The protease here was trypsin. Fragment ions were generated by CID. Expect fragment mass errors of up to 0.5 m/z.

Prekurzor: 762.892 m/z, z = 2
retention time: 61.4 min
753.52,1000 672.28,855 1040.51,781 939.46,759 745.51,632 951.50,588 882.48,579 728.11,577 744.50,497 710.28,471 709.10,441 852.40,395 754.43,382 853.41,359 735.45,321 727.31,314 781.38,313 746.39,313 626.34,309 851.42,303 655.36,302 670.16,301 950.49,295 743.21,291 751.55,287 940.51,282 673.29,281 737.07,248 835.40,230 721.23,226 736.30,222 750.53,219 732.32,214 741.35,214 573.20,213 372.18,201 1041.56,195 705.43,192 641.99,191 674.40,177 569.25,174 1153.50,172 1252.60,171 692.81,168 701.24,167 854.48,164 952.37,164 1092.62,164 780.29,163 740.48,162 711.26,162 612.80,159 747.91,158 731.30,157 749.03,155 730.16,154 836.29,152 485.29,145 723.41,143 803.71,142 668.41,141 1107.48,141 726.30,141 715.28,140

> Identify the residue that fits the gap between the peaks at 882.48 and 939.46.
With a residue mass of 57.02, glycine (G) matches the gap of 56.98.

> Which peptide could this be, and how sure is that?
WNALTGPIPDDVAR (near certain, 99%)

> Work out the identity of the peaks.
372.18 b3
485.29 b4
569.25 b5-NH3
612.80 y12++
626.34 b6-NH3
670.16 y13++
672.28 y6
673.29 y6 isotope
723.41 b7-NH3
740.48 b7
753.52 prec-H2O++
835.40 b8-H2O
836.29 b8-H2O isotope
882.48 y8
939.46 y9
940.51 y9 isotope
950.49 b9
1040.51 y10
1041.56 y10 isotope
1153.50 y11